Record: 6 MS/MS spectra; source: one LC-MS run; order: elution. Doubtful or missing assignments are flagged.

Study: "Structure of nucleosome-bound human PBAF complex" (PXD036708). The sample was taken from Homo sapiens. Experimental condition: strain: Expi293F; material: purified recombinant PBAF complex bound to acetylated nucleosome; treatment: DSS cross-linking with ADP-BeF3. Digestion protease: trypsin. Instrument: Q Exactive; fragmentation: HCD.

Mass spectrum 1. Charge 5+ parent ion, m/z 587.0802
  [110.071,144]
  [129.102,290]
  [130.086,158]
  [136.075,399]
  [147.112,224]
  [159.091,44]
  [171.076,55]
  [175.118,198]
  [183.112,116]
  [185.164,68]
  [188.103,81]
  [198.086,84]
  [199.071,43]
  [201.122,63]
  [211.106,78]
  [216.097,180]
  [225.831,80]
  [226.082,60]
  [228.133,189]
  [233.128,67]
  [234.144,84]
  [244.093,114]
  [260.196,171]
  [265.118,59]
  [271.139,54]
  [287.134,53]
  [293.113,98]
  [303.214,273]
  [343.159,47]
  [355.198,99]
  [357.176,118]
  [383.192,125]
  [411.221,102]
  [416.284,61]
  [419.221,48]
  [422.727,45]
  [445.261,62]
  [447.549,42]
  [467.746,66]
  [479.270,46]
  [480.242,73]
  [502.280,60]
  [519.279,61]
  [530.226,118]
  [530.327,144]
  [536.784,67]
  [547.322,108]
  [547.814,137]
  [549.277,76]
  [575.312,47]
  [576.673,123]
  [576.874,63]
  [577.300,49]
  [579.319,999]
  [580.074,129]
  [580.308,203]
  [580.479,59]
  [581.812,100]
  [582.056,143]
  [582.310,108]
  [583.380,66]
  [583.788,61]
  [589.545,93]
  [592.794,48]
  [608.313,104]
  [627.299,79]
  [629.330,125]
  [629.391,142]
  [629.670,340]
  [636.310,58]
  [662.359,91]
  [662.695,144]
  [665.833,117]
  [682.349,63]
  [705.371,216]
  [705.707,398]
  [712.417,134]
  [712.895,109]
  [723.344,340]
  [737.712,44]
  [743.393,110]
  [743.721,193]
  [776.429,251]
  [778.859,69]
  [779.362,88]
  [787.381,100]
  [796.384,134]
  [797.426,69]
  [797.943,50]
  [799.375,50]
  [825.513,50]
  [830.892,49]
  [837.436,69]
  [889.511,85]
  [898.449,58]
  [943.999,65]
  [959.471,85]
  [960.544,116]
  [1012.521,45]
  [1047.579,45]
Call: KASHHIYPYSSSQDDEEWLRPVMR
How sure: 0.99
Modifications: none | Calculated mass: 2930.3770 Da | Bond coverage: 12 of 23 | Residues the ladder does not order: K1-Y7, W18-R20, P21-M23
Ion assignments: 110.071 is Imm-H; 136.075 is Imm-Y; 159.091 is Imm-W; 175.118 is y(1); 183.112 is b(2)-NH3; 419.221 is b(7)^2; 467.746 is b(8)^2; 479.270 is y(7)^2; 502.280 is y(4); 549.277 is b(9)^2; 583.788 is b(10)-H2O^2; 592.794 is b(10)^2; 608.313 is y(9)^2; 627.299 is b(11)-H2O^2; 636.310 is b(11)^2; 665.833 is y(10)^2; 723.344 is y(11)^2; 778.859 is y(12)-NH3^2; 779.362 is y(12)-NH3^2 13C; 787.381 is y(12)^2; 830.892 is y(13)^2; 837.436 is b(7)

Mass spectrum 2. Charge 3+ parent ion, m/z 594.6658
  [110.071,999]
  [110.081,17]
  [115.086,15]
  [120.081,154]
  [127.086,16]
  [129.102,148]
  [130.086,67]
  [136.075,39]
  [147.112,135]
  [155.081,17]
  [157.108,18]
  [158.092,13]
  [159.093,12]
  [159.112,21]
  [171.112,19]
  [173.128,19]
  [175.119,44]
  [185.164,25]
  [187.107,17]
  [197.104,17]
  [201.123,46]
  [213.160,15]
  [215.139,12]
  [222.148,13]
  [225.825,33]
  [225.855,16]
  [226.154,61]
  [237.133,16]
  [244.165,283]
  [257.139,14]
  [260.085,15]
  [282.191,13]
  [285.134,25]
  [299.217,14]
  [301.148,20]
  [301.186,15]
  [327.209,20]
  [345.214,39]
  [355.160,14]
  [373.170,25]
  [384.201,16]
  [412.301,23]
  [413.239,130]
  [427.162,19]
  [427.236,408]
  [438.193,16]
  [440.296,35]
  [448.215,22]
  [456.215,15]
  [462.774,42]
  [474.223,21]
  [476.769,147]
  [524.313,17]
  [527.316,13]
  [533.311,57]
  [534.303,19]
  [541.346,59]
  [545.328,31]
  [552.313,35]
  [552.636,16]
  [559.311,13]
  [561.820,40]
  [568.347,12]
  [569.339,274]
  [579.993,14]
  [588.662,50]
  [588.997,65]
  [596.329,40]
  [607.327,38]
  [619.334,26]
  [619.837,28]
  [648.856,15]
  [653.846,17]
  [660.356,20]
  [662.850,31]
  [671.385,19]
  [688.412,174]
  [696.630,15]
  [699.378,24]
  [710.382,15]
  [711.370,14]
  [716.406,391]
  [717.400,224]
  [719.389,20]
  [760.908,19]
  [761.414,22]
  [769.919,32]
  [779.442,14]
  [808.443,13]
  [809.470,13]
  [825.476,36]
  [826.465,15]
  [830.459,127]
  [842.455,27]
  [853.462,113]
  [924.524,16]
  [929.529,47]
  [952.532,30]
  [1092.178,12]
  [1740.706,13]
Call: RGIIEFHVIGN[Deamidated]SLTPK
How sure: 0.99
Modifications: deamidation on N11 | Calculated mass: 1780.9836 Da | Bond coverage: 13 of 15 | Residues the ladder does not order: R1-I3
Ion assignments: 110.071 is Imm-H; 120.081 is Imm-F; 129.102 is y(1)-H2O; 130.086 is y(1)-NH3; 147.112 is y(1); 171.112 is GI internal; 173.128 is SL-CO internal; 185.164 is VI-CO internal; 197.104 is b(2)-NH3; 201.123 is SL internal; 213.160 is VI internal; 215.139 is LT internal; 226.154 is y(2)-H2O; 237.133 is HV internal; 244.165 is y(2); 257.139 is FH-CO internal; 260.085 is GN[Deamidated]S internal; 285.134 is FH internal; 299.217 is a(3); 327.209 is b(3); 345.214 is y(3); 373.170 is IGN[Deamidated]S internal; 384.201 is FHV internal; 412.301 is a(4); 413.239 is GIIE internal; 427.236 is b(7)^2; 440.296 is b(4); 476.769 is b(8)^2; 524.313 is b(9)-H2O^2; 527.316 is y(5)-H2O; 533.311 is b(9)^2; 541.346 is a(5); 545.328 is y(5); 552.313 is b(5)-NH3; 561.820 is b(10)^2; 569.339 is b(5); 588.662 is precursor-H2O^3; 588.997 is precursor-NH3^3; 607.327 is y(11)^2; 619.334 is b(11)^2; 619.837 is b(11)^2 13C; 653.846 is b(12)-H2O^2; 660.356 is y(6); 662.850 is b(12)^2; 688.412 is a(6); 699.378 is b(6)-NH3; 710.382 is b(13)-H2O^2; 716.406 is b(6); 719.389 is b(13)^2; 760.908 is b(14)-H2O^2; 761.414 is b(14)-NH3^2; 769.919 is b(14)^2; 830.459 is y(8); 853.462 is b(7); 929.529 is y(9); 952.532 is b(8)

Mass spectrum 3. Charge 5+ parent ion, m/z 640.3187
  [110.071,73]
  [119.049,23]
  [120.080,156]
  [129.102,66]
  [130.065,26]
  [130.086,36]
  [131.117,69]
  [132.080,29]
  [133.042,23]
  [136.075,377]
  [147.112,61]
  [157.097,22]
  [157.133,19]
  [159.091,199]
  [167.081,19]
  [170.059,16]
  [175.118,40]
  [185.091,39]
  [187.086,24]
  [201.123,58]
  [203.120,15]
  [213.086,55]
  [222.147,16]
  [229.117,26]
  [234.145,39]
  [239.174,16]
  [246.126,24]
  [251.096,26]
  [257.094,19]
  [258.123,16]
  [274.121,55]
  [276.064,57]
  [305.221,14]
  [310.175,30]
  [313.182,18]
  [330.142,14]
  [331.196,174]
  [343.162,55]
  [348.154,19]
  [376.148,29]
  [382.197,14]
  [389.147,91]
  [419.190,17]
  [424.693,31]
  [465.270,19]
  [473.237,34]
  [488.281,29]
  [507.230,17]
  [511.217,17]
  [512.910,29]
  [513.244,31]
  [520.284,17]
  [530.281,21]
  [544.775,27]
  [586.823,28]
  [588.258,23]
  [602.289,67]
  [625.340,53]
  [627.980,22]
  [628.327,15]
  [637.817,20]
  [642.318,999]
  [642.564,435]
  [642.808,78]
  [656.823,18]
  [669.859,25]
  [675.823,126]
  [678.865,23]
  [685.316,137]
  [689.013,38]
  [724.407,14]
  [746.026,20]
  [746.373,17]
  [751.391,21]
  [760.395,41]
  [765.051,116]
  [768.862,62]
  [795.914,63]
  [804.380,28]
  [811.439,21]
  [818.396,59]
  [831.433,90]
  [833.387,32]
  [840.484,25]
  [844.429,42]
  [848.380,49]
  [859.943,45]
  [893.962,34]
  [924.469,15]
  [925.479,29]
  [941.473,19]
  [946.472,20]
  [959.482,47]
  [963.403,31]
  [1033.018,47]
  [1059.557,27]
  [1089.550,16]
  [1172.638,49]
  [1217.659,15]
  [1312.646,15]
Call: VTEQTHHIIIPSYAAWFDYNSVHAIER
How sure: 0.99
Modifications: none | Calculated mass: 3196.5730 Da | Bond coverage: 18 of 26 | Residues the ladder does not order: V1-T2, E3-H7, P11-S12, A24-E26
Ion assignments: 110.071 is Imm-H; 120.080 is Imm-F; 136.075 is Imm-Y; 159.091 is Imm-W; 175.118 is y(1); 201.123 is b(2); 330.142 is PSY-H2O internal; 348.154 is PSY internal; 419.190 is PSYA internal; 488.281 is y(4); 512.910 is y(12)^3; 513.244 is y(12)^3 13C; 530.281 is b(9)^2; 544.775 is y(9)^2; 586.823 is b(10)^2; 602.289 is y(10)^2; 625.340 is y(5); 669.859 is b(12)-H2O^2; 675.823 is y(11)^2; 678.865 is b(12)^2; 724.407 is y(6); 760.395 is b(13)^2; 768.862 is y(12)^2; 795.914 is b(14)^2; 804.380 is y(13)^2; 811.439 is y(7); 831.433 is b(15)^2; 833.387 is b(7); 924.469 is b(16)^2; 925.479 is y(8); 946.472 is b(8); 1059.557 is b(9); 1172.638 is b(10)

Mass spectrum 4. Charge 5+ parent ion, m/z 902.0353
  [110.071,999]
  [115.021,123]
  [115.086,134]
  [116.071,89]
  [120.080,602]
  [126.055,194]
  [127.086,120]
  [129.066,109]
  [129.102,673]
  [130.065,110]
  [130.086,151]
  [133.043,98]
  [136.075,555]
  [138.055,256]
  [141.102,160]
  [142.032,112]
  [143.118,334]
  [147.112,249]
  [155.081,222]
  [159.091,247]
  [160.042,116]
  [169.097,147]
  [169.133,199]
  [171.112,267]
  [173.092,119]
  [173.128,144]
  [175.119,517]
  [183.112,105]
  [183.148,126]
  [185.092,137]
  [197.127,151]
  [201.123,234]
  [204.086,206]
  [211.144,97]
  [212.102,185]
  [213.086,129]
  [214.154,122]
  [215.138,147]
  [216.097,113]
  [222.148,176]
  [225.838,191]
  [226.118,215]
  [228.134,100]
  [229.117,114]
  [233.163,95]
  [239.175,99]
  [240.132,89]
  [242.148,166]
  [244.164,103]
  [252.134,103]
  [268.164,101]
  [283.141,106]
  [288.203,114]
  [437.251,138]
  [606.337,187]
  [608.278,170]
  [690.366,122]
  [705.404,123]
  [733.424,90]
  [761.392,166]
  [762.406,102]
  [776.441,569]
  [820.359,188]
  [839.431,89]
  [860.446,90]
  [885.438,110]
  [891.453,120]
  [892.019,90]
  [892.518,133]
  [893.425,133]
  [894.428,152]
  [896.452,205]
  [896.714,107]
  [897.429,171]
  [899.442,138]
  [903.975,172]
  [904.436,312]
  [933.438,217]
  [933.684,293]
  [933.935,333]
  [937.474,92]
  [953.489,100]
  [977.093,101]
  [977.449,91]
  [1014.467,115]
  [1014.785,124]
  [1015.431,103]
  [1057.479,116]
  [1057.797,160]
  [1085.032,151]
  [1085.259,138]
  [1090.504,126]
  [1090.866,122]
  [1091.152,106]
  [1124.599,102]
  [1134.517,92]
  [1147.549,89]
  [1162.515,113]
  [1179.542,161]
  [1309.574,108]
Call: AVVAQHVAPPPGIVEIDSEKFAC[Carbamidomethyl]QW[Dioxidation]LNAHFEVNPDC[Carbamidomethyl]SVSR
How sure: 0.30
Also possible: something else (prob. 0.70)
Ion assignments: 110.071 is Imm-H; 120.080 is Imm-F; 133.043 is Imm-C(cam); 143.118 is a(2); 159.091 is Imm-W; 171.112 is b(2); 175.119 is y(1); 252.134 is PPG internal; 268.164 is VAP internal; 437.251 is b(9)^2; 606.337 is b(6); 608.278 is y(5); 705.404 is b(7); 733.424 is b(15)^2; 776.441 is b(8); 820.359 is y(7); 1014.467 is y(25)^3; 1057.479 is y(26)^3; 1090.504 is y(27)^3; 1124.599 is b(12); 1162.515 is y(10); 1179.542 is y(30)^3; 1309.574 is y(11)

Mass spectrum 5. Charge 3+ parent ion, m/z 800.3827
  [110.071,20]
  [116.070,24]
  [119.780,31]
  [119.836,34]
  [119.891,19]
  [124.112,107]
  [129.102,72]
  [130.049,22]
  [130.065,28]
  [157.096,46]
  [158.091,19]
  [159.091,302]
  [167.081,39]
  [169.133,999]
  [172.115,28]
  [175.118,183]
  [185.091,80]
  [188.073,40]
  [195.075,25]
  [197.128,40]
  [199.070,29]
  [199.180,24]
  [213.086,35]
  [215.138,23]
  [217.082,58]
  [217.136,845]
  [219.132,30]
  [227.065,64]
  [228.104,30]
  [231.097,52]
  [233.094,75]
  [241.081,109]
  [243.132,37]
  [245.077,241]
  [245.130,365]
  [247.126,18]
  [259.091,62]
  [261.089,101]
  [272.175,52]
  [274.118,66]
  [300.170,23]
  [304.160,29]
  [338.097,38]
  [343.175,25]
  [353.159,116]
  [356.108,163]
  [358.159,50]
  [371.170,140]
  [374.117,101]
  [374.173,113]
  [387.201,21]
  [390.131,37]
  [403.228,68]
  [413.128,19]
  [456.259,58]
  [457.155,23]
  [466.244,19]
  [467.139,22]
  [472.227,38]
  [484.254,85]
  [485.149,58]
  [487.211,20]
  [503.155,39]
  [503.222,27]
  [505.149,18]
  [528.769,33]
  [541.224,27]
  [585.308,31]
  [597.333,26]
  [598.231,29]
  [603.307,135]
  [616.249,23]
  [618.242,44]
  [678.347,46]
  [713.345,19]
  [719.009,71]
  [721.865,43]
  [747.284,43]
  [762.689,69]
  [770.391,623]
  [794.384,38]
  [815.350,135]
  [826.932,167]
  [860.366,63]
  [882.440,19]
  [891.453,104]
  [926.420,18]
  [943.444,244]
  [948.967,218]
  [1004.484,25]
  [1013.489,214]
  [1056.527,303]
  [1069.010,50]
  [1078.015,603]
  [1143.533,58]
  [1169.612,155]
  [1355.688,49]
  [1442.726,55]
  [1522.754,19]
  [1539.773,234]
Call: LMEEDELPSWIIKD[Dehydrated]DAEVER
How sure: 0.45
Also possible: LMEEDELPSWIIKDD[Dehydrated]AEVER (prob. 0.45)
The peaks do not settle the modification site.
Ion assignments (best match): 157.096 is PS-CO internal; 158.091 is y(1)-NH3; 159.091 is Imm-W; 167.081 is PS-H2O internal; 175.118 is y(1); 185.091 is PS internal; 215.138 is EL-CO internal; 217.082 is ED-CO internal; 217.136 is a(2); 227.065 is ED-H2O internal; 231.097 is EE-CO internal; 233.094 is ME-CO internal; 241.081 is EE-H2O internal; 243.132 is EL internal; 245.077 is ED internal; 245.130 is b(2); 259.091 is EE internal; 261.089 is ME internal; 272.175 is WI-CO internal; 274.118 is SW internal; 300.170 is WI internal; 304.160 is y(2); 353.159 is PSW-H2O internal; 356.108 is EED-H2O internal; 358.159 is DEL internal; 371.170 is PSW internal; 374.117 is EED internal; 374.173 is b(3); 387.201 is SWI internal; 390.131 is MEE internal; 403.228 is y(3); 413.128 is D[Dehydrated]DAE internal; 472.227 is y(8)^2; 484.254 is LPSW internal; 528.769 is y(9)^2; 585.308 is y(10)^2; 597.333 is PSWII internal; 603.307 is y(5); 618.242 is b(5); 678.347 is y(11)^2; 713.345 is y(12)-NH3^2; 719.009 is y(18)^3; 721.865 is y(12)^2; 747.284 is b(6); 762.689 is y(19)^3; 770.391 is y(13)^2; 794.384 is precursor-H2O^3; 815.350 is y(7); 826.932 is y(14)^2; 860.366 is b(7); 882.440 is y(15)-H2O^2; 891.453 is y(15)^2; 926.420 is y(8)-NH3; 943.444 is y(8); 948.967 is y(16)^2; 1004.484 is y(17)-H2O^2; 1013.489 is y(17)^2; 1056.527 is y(9); 1069.010 is y(18)-H2O^2; 1078.015 is y(18)^2; 1143.533 is y(19)^2; 1169.612 is y(10); 1355.688 is y(11); 1442.726 is y(12); 1522.754 is y(13)-NH3; 1539.773 is y(13)

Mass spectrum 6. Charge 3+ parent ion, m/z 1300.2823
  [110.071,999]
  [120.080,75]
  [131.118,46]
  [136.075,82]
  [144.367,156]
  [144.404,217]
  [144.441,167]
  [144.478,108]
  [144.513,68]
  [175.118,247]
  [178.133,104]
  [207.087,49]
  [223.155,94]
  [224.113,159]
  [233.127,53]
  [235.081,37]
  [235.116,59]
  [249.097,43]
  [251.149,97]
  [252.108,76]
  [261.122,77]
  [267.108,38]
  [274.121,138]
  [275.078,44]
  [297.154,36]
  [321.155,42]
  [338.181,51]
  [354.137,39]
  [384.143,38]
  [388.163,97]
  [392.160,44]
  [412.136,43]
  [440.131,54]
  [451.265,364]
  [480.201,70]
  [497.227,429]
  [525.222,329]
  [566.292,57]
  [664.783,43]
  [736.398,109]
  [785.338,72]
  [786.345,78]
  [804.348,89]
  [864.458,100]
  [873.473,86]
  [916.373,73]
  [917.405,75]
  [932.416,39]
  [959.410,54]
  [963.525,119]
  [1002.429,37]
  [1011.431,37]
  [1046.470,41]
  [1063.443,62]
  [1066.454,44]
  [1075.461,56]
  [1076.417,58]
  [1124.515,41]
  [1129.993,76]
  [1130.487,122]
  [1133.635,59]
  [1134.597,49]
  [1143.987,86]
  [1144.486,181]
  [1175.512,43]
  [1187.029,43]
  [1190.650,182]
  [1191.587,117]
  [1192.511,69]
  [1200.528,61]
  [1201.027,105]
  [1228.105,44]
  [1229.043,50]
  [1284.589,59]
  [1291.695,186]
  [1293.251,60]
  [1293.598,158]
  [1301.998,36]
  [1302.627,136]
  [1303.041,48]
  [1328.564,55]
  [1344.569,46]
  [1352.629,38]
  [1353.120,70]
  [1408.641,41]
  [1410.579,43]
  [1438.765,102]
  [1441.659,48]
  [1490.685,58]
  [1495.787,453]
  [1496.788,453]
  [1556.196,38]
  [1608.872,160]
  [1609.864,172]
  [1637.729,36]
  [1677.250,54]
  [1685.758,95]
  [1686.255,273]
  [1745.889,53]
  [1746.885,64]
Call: IC[Carbamidomethyl]NHPYMFQHIEESFAEHLGYSNGVINGAELYR with an M+3 precursor
How sure: 0.70
Also possible: IC[Carbamidomethyl]NHPYMFQHIEESFAEHLGYSN[Deamidated]GVINGAELYR with an M+2 precursor (prob. 0.10); IC[Carbamidomethyl]NHPYMFQHIEESFAEHLGYSNGVIN[Deamidated]GAELYR with an M+2 precursor (prob. 0.10)
The extra dalton could be deamidation or an isotope peak.
Ion assignments (best match): 110.071 is Imm-H; 120.080 is Imm-F; 136.075 is Imm-Y; 175.118 is y(1); 274.121 is b(2); 321.155 is y(2)-NH3; 338.181 is y(2); 388.163 is b(3); 392.160 is PYM internal; 412.136 is C[Carbamidomethyl]NH internal; 451.265 is y(3); 497.227 is a(4); 525.222 is b(4); 664.783 is b(10)^2; 785.338 is b(6); 786.345 is b(6) 13C; 804.348 is PYMFQH internal; 916.373 is b(7); 1063.443 is b(8); 1293.251 is precursor-H2O^3; 1293.598 is precursor-NH3^3; 1328.564 is b(10)